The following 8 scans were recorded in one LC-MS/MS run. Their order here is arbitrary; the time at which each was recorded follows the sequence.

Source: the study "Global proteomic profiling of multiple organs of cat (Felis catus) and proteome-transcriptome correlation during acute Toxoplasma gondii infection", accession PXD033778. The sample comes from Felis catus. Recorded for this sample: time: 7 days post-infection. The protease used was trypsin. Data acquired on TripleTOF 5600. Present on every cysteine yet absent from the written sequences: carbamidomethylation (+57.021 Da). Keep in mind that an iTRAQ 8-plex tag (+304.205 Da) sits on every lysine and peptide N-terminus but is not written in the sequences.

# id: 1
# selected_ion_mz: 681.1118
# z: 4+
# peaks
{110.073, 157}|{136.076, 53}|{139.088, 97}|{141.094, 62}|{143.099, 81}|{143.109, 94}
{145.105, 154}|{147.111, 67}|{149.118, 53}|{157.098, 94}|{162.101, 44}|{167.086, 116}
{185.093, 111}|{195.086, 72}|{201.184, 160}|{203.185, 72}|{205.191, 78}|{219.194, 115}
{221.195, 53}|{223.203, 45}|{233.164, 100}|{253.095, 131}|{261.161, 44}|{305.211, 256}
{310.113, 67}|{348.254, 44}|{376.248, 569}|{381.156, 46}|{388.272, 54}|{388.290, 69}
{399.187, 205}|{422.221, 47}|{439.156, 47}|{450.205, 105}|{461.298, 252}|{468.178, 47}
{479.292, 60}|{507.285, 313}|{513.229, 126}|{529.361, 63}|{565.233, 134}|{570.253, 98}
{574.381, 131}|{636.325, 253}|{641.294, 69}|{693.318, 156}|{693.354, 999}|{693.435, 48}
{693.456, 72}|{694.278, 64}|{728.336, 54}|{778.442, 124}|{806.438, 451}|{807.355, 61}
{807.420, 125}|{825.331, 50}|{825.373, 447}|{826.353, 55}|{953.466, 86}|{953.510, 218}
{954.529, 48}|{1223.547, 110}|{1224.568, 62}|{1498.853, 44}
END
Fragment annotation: {"693.354": "b4", "376.248": "b1", "806.438": "b5", "825.373": "y8", "507.285": "b2", "305.211": "tag ion", "636.325": "b3", "953.510": "b6", "399.187": "int. PSVD", "110.073": "imm H", "565.233": "int. PSAGHD", "253.095": "int. HD", "513.229": "y4", "778.442": "a5", "185.093": "int. PS", "1223.547": "y12", "233.164": "int. IF-CO", "570.253": "y5", "157.098": "int. PS-CO", "195.086": "int. GH", "693.456": "int. FIK", "641.294": "y6", "310.113": "int. GHD", "807.355": "y8-H2O", "479.292": "a2", "439.156": "int. GHDE", "348.254": "a1", "261.161": "int. IF"}
Ranked matches: {"AMEGIFIKPSVDPSAGHDEL": "very high"}
Recorded at 33.2 min

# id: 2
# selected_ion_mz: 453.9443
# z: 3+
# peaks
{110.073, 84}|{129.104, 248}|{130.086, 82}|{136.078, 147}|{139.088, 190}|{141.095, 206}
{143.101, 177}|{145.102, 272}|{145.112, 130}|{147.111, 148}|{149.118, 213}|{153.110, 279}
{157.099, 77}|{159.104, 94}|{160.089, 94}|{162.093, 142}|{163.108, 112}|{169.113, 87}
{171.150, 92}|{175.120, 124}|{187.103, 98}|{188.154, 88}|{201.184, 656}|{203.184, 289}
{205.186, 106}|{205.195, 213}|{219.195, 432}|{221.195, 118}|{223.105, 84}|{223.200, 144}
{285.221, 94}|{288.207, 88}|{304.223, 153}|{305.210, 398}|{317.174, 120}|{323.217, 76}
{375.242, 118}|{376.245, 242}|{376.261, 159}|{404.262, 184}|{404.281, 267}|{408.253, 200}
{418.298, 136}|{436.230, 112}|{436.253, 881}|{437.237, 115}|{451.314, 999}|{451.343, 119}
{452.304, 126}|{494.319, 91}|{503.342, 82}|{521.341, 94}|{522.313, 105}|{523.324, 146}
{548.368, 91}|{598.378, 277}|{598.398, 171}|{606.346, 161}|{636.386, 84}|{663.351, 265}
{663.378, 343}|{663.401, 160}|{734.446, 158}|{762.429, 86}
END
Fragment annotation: {"451.314": "y1", "436.253": "b1", "305.210": "tag ion", "663.378": "b4", "598.378": "y2", "408.253": "a1", "521.341": "a2"}
Ranked matches: {"MLGGVFK": "high"}
Recorded at 30.4 min

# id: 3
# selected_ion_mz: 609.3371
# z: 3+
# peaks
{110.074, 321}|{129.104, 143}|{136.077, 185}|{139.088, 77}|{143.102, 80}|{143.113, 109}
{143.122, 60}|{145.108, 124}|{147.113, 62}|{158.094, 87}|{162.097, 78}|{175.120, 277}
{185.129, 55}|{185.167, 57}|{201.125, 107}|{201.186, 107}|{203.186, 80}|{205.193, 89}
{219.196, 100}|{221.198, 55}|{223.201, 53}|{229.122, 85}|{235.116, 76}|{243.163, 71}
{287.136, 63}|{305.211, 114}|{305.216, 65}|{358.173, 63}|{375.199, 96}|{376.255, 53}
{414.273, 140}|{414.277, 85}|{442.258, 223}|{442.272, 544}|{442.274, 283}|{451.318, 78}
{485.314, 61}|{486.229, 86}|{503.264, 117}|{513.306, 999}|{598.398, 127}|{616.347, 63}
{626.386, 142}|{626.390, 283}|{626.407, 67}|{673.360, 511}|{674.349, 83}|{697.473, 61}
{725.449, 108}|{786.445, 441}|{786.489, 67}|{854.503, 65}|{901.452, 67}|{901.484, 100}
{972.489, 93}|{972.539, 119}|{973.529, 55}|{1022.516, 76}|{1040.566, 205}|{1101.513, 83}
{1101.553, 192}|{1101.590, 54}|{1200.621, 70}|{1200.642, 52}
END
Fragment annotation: {"513.306": "b2", "442.272": "b1", "673.360": "y6", "786.445": "y7", "110.074": "imm H", "626.390": "b3", "175.120": "y1", "1040.566": "b7", "1101.553": "y10", "598.398": "a3", "503.264": "y4", "305.211": "tag ion", "725.449": "b4", "901.484": "y8", "375.199": "y3", "158.094": "y1-NH3", "486.229": "y4-NH3", "414.277": "a1", "1200.621": "y11", "854.503": "b5", "616.347": "y5", "287.136": "y2-NH3", "358.173": "y3-NH3", "485.314": "a2", "185.129": "int. AL"}
Ranked matches: {"HALVEADIGIQAER": "very high"}
Recorded at 24.8 min

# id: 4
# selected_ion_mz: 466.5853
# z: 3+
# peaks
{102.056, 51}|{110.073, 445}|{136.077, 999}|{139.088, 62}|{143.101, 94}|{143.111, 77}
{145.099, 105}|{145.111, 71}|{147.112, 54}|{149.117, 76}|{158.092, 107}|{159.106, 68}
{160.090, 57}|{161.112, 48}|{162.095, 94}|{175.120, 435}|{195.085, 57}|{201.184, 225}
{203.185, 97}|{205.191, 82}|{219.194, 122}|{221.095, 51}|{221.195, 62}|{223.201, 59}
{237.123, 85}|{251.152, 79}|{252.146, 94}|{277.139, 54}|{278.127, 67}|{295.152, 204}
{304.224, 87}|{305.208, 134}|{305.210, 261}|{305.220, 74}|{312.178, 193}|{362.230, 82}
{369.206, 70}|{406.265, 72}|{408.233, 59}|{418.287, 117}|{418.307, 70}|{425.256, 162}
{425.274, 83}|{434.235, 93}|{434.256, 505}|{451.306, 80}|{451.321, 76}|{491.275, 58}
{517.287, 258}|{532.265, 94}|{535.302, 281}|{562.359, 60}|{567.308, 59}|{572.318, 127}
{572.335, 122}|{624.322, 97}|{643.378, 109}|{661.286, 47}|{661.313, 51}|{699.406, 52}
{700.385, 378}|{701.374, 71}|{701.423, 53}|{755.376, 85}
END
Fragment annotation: {"136.077": "imm Y", "434.256": "b1", "110.073": "imm H", "175.120": "y1", "700.385": "y6", "535.302": "b2", "305.210": "tag ion", "517.287": "b2-H2O", "295.152": "y2-NH3", "312.178": "y2", "425.256": "y3", "572.335": "y4", "643.378": "y5", "158.092": "y1-NH3", "755.376": "b4", "251.152": "int. LH", "406.265": "a1", "408.233": "y3-NH3", "102.056": "imm E"}
Ranked matches: {"ETYGAFLHR": "very high"}
Recorded at 23.7 min

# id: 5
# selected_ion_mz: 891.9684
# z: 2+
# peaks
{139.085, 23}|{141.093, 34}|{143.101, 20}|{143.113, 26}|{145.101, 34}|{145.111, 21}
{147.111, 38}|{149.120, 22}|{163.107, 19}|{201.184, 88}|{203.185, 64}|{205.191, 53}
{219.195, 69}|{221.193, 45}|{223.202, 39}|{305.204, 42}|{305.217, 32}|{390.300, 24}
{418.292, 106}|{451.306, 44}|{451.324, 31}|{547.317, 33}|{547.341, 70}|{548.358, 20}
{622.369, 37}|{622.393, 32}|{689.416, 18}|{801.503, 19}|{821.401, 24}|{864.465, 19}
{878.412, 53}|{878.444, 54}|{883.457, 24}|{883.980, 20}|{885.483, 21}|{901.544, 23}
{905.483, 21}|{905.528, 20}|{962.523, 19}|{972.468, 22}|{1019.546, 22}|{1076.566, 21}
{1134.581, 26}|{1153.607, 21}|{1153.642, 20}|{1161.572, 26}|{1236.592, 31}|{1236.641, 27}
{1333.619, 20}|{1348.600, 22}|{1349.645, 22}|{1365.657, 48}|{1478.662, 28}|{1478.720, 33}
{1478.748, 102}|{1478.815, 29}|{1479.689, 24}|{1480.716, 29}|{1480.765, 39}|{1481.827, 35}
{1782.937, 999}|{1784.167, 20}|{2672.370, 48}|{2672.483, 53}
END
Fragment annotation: {"1782.937": "precursor", "418.292": "b1", "547.341": "b2", "878.444": "b6", "1365.657": "y10", "622.393": "y3", "451.324": "y1", "1236.592": "y9", "1161.572": "b8", "390.300": "a1", "821.401": "b5", "883.457": "precursor-NH3++", "1019.546": "y7", "1348.600": "y10-NH3", "1076.566": "y8", "905.528": "y5", "962.523": "y6"}
Ranked matches: {"LECGGGPWGNK": "very high"}
Recorded at 24.7 min

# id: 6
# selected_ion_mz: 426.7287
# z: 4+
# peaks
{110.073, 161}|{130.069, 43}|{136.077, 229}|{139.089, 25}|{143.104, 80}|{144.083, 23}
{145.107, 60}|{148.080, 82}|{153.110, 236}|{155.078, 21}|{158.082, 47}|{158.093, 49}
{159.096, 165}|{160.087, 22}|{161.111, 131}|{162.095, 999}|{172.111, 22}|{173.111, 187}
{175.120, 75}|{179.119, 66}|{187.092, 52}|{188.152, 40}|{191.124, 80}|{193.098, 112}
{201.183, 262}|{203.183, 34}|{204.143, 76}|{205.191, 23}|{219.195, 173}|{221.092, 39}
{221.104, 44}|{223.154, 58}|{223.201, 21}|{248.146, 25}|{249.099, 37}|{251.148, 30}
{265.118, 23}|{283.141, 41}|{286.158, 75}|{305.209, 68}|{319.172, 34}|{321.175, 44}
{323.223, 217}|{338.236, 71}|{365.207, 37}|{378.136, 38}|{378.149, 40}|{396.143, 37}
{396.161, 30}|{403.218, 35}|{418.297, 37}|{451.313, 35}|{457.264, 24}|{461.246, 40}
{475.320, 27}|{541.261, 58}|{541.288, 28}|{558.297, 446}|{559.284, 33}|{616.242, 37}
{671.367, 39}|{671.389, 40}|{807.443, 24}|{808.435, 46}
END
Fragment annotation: {"558.297": "y5", "136.077": "imm Y", "110.073": "imm H", "175.120": "y1", "158.093": "y1-NH3", "808.435": "y7", "283.141": "int. PGQ", "671.389": "y6", "461.246": "y4", "418.297": "b1", "475.320": "b2"}
Ranked matches: {"LGYEEHIPGQTR": "very high"}
Recorded at 22.1 min

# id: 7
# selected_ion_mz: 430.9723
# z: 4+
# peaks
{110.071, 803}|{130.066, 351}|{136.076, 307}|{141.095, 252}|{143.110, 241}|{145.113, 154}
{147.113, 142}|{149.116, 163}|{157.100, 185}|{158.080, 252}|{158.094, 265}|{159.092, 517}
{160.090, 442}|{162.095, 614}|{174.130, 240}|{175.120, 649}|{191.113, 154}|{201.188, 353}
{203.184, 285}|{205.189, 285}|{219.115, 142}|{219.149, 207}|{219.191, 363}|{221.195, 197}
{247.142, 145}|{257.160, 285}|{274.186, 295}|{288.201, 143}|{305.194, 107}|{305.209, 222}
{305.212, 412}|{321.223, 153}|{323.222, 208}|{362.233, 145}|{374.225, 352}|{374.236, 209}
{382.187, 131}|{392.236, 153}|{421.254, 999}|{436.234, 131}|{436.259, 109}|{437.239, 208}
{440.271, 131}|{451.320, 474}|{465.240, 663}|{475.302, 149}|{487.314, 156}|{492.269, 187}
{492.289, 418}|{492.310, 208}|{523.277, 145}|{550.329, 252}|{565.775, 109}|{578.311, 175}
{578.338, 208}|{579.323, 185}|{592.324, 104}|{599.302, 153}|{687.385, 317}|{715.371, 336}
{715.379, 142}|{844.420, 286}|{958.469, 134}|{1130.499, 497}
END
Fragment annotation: {"421.254": "y3", "110.071": "imm H", "465.240": "b1", "175.120": "y1", "1130.499": "b8", "492.289": "y4", "305.212": "tag ion", "687.385": "a3", "274.186": "y2", "844.420": "b4", "257.160": "y2-NH3", "158.094": "y1-NH3", "550.329": "a2", "578.338": "b2", "715.379": "b3", "958.469": "b6", "565.775": "b8++"}
Ranked matches: {"CLHEGGGDVAFVR": "very high"}
Recorded at 22.1 min

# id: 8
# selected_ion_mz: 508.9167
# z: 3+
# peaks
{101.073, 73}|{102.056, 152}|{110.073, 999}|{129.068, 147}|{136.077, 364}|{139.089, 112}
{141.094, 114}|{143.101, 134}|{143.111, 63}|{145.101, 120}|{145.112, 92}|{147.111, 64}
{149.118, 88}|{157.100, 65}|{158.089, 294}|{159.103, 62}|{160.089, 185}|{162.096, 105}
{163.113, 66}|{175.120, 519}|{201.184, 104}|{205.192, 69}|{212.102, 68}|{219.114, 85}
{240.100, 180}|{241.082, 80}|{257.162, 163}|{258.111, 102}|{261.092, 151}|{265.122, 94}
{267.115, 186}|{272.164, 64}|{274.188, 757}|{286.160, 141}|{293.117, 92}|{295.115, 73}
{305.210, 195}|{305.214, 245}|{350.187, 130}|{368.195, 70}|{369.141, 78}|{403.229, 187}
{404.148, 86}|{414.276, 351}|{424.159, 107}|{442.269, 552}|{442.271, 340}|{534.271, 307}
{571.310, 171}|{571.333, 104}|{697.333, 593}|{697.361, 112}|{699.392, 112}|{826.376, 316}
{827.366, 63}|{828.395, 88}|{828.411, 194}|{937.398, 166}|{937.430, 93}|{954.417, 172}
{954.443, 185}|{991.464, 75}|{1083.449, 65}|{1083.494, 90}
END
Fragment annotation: {"110.073": "imm H", "274.188": "y2", "697.333": "y5", "175.120": "y1", "136.077": "imm Y", "414.276": "a1", "442.271": "b1", "826.376": "y6", "534.271": "y4", "158.089": "y1-NH3", "305.214": "tag ion", "828.411": "b4", "403.229": "y3", "954.443": "y7", "571.310": "b2", "937.398": "y7-NH3", "257.162": "y2-NH3", "102.056": "imm E", "261.092": "int. ME", "286.160": "b2++", "350.187": "b3++", "1083.494": "y8", "991.464": "b5"}
Ranked matches: {"HEQEYMEVR": "very high"}
Recorded at 17.1 min